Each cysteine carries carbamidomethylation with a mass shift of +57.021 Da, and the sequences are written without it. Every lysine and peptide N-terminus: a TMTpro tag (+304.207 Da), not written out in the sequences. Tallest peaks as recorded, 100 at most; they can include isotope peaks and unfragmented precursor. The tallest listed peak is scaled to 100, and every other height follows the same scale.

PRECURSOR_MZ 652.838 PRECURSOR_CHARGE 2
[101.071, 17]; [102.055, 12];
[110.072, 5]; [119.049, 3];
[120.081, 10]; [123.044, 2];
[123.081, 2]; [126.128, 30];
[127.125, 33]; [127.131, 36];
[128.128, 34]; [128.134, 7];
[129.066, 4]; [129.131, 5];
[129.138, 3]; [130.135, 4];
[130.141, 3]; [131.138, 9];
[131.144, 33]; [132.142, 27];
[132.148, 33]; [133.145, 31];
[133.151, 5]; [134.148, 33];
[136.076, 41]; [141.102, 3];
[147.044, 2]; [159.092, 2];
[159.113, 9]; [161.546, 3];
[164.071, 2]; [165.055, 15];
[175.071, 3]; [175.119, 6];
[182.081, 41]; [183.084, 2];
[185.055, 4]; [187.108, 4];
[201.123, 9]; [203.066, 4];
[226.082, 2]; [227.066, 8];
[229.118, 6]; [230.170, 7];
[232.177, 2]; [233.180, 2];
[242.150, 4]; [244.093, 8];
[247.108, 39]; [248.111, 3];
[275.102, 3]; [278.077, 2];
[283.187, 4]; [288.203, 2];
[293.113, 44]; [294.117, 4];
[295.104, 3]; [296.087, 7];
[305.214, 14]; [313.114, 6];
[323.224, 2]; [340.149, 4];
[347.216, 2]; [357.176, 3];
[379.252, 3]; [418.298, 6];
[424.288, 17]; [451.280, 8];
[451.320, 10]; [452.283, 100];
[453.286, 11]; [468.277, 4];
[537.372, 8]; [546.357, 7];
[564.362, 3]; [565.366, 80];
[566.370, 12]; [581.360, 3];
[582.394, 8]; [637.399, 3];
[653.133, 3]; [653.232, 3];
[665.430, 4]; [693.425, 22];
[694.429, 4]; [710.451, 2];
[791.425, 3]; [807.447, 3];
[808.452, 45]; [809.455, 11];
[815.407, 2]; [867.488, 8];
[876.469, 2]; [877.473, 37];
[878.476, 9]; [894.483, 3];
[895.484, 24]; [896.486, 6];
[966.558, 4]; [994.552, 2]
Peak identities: 182.081 is y1 +Y; 452.283 is b1 +F; 565.366 is b2 +L; 693.425 is b3 +Q; 808.452 is b4 +D; 895.484 is b5 +S; 994.552 is b6 +V; 164.071 is y1-H2O; 293.113 is y2-H2O; 791.425 is b4-NH3; 877.473 is b5-H2O; 424.288 is a1; 537.372 is a2; 665.430 is a3; 867.488 is a5; 966.558 is a6; 159.113 is int SV-CO; 175.071 is int DS-CO; 185.055 is int DS-H2O; 187.108 is int SV; 201.123 is int VE-CO; 203.066 is int DS; 229.118 is int VE; 242.150 is int LQ; 244.093 is int QD; 357.176 is int LQD; 101.071 is immonium Q; 102.055 is immonium E; 120.081 is immonium F; 136.076 is immonium Y; 305.214 is cleaved tag; 126.128 is tag reporter; 127.125 is tag reporter; 127.131 is tag reporter; 128.128 is tag reporter; 128.134 is tag reporter; 129.131 is tag reporter; 129.138 is tag reporter; 130.135 is tag reporter; 130.141 is tag reporter; 131.138 is tag reporter; 131.144 is tag reporter; 132.142 is tag reporter; 132.148 is tag reporter; 133.145 is tag reporter; 133.151 is tag reporter; 134.148 is tag reporter; 183.084 is y1 13C; 294.117 is y2-H2O 13C; 453.286 is b1 13C; 566.370 is b2 13C; 694.429 is b3 13C; 809.455 is b4 13C; 878.476 is b5-H2O 13C; 896.486 is b5 13C
What it could be:
  FLQDSVEY (prob. 0.99)
Elemental formula: C54[13C]7H90N10[15N]2O19
Calculated monoisotopic mass: 1303.6621 Da
Intensity explained: 82%
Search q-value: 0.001
Source protein: Exportin-7 (XPO7, Q9UIA9)
Precursor neutral mass: 1303.661 Da
Order not fixed by the main ion series: none

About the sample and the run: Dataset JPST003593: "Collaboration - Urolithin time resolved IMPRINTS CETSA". The sample was prepared from Homo sapiens. HEK293 cells treated, heat-challenged (IMPRINTS-CETSA), soluble proteins digested, TMT16-labelled, pooled and fractionated offline; fractions analysed by LC-MS/MS on a Q Exactive. Recorded for this sample: strain: HEK293; material: cells; fraction: 8. Proteins were subjected to digestion with trypsin. Peptides were fragmented with HCD and the spectra were recorded on Q Exactive.